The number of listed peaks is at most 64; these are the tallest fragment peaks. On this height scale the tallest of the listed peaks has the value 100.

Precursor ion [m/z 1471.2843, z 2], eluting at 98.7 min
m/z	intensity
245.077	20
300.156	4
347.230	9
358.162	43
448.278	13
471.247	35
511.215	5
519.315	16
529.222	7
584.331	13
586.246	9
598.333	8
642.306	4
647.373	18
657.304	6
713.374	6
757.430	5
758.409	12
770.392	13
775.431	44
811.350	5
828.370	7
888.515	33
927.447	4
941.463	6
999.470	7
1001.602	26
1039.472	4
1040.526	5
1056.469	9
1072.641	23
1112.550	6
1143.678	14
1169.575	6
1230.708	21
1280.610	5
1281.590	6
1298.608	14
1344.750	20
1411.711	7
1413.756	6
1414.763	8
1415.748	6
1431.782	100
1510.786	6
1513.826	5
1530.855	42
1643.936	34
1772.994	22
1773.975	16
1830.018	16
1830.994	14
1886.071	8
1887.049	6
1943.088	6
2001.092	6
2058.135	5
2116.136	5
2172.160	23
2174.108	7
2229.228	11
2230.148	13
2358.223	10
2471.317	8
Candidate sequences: unidentified
Precursor neutral mass: 2940.554 Da

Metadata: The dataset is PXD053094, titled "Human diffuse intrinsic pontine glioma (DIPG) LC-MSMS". In terms of species, the sample is from Homo sapiens. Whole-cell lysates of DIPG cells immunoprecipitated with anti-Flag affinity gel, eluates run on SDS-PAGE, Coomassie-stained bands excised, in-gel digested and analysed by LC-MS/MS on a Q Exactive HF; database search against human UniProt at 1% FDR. The peptides result from digestion with trypsin. The measurements used Q Exactive HF as the mass spectrometer and HCD for fragmentation.